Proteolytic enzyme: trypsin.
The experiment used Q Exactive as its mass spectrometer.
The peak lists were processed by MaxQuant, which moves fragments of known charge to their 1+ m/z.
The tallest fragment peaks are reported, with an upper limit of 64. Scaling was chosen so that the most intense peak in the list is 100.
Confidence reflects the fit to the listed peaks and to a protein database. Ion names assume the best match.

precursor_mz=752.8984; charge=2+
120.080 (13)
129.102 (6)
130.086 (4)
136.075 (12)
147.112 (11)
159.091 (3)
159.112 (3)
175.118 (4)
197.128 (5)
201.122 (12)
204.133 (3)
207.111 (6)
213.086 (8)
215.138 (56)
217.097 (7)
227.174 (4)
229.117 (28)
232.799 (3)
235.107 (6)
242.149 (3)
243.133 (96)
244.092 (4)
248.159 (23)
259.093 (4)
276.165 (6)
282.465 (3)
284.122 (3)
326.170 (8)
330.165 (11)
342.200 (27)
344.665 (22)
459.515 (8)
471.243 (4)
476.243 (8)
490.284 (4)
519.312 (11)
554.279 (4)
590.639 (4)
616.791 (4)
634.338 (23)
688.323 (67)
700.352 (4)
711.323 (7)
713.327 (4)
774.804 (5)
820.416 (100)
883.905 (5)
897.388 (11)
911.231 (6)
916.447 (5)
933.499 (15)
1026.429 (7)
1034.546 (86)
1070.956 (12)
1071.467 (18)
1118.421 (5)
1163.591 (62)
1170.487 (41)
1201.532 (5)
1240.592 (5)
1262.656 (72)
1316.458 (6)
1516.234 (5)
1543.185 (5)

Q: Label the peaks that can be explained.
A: 147.11: y1 | 248.16: y2 | 519.31: y5 | 634.34: y6 | 820.42: y7 | 933.50: y8 | 1034.55: y9 | 1163.59: y10 | 1262.66: y11 | 243.13: b2 | 342.20: b3 | 471.24: b4 | 129.10: y1-H2O | 130.09: y1-NH3 | 554.28: b5-H2O | 215.14: a2 | 201.12: internal VT | 229.12: internal EV | 330.17: internal VET | 159.09: imm(W)

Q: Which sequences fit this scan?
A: LEVETLWDTAVTK, 99%

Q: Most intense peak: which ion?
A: At m/z 820.416: y7, corresponding to the last 7 residues (WDTAVTK), charge 1+.

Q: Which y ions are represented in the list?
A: y1, y2, y5, y6, y7, y8, y9, y10 and y11.

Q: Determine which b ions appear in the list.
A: b2, b3 and b4.